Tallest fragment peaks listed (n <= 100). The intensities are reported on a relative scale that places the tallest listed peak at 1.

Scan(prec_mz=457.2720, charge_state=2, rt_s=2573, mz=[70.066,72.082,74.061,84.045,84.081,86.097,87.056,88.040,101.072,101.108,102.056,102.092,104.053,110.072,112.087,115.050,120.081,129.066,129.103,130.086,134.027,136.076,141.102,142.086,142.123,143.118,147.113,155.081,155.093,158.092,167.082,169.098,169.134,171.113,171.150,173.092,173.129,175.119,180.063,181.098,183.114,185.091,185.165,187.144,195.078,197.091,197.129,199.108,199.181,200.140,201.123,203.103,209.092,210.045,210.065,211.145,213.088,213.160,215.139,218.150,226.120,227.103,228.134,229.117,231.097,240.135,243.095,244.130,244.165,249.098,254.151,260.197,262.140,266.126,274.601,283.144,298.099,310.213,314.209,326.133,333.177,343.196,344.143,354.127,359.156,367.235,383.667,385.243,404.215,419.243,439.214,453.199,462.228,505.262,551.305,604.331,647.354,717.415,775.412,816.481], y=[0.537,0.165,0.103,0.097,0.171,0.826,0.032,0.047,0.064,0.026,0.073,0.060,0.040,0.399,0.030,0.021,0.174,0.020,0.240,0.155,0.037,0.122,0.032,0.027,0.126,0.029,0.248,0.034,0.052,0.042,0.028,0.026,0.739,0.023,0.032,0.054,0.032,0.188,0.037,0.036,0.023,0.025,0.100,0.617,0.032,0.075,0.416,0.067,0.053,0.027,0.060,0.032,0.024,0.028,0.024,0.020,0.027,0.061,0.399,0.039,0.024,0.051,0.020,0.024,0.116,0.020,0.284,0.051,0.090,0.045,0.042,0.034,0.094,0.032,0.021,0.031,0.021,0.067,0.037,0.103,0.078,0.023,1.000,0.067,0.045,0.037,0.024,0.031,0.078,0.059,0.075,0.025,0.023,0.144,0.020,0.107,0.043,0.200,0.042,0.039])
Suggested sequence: PVIVTAADK
Match confidence: 0.99
PTMs: none; Chemical formula: C41H72N10O13; Precursor mass error: +1.5 ppm; Residues the ladder does not order: none
Interpreted peaks:
ion	m/z
y1	147.113
y2	262.140
y3	333.177
y4	404.215
y5	505.262
y6	604.331
y7	717.415
y8	816.481
b2	197.129
b3	310.213
y1-H2O	129.103
y1-NH3	130.086
y2-H2O	244.130
a2	169.134
int. IVT	314.209
int. VTAA	343.196
int. TAAD	359.156
int. IVTA	385.243
immonium P	70.066
immonium V	72.082
immonium T	74.061
immonium K-NH3	84.081
immonium L/I	86.097
immonium D	88.040
immonium K	101.108

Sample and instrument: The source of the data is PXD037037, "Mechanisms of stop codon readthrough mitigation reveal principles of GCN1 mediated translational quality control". Species listed for the study: Caenorhabditis elegans and Homo sapiens. Peptides were produced with trypsin as the protease. The measurements used Q Exactive HF as the mass spectrometer and HCD for fragmentation.